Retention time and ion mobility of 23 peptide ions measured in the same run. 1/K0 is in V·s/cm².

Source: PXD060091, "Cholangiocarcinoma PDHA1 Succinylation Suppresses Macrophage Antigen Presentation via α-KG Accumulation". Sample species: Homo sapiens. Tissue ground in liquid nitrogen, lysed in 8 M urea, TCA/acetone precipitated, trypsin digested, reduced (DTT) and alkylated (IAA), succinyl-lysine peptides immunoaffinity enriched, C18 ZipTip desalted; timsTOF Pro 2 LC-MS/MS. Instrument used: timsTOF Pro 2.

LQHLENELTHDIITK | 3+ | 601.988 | 27.0 min | 0.860
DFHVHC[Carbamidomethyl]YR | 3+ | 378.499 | 8.9 min | 0.715
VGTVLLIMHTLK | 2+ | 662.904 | 42.7 min | 1.020
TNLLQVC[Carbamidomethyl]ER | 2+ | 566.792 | 23.4 min | 0.870
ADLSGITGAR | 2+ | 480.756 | 17.6 min | 0.816
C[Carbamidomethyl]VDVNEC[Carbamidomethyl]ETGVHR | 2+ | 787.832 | 9.1 min | 1.011
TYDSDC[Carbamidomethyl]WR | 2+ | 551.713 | 13.5 min | 0.851
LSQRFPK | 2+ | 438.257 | 7.4 min | 0.816
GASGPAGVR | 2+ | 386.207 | 5.7 min | 0.740
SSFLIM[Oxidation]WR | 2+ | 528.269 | 42.3 min | 0.864
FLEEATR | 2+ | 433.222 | 13.1 min | 0.773
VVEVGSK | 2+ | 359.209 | 6.1 min | 0.719
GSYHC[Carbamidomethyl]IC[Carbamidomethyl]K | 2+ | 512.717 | 5.6 min | 0.841
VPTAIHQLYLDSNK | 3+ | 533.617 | 26.5 min | 0.812
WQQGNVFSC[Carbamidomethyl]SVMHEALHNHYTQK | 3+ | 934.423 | 30.4 min | 1.094
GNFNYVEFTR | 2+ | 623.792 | 32.0 min | 0.922
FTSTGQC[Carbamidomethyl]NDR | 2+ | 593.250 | 5.6 min | 0.893
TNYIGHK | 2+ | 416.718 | 5.6 min | 0.768
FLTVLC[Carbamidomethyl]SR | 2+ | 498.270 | 31.5 min | 0.845
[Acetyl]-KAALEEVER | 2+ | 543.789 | 20.4 min | 0.866
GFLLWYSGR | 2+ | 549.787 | 48.6 min | 0.875
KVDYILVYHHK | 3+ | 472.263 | 14.8 min | 0.791
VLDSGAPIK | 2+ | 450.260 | 14.4 min | 0.786